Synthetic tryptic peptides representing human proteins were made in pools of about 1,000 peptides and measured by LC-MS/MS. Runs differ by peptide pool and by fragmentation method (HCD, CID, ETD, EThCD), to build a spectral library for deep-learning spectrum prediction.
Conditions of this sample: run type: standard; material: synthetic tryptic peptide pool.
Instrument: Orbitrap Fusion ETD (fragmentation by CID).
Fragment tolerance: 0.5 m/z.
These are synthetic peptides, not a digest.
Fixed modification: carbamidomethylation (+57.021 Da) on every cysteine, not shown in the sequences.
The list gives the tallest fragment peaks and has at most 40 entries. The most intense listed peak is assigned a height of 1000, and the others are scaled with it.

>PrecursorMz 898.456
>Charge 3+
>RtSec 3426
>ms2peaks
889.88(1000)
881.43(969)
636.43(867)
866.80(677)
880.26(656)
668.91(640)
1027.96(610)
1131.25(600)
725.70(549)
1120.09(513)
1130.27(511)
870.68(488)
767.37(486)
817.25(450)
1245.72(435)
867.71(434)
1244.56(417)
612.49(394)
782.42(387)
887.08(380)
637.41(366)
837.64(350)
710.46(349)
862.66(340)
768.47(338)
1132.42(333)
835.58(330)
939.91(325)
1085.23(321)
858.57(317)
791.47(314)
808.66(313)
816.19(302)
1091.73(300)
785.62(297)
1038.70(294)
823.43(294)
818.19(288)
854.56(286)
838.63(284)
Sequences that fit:
1) AGDHSEWLIDVLLPQAEISAICQK (0.45)
2) VEVARVLLDHGAGINTHSNEFKESA (0.05)
More than one sequence is compatible with the scan.
Neutral mass: 2692.346 Da
Fragment annotation (top candidate): {"y(11)": 1244.56, "y(14)++": 785.62, "b(11)++": 612.49, "b(12)++": 668.91, "b(13)++": 725.70, "b(21)++": 1130.27}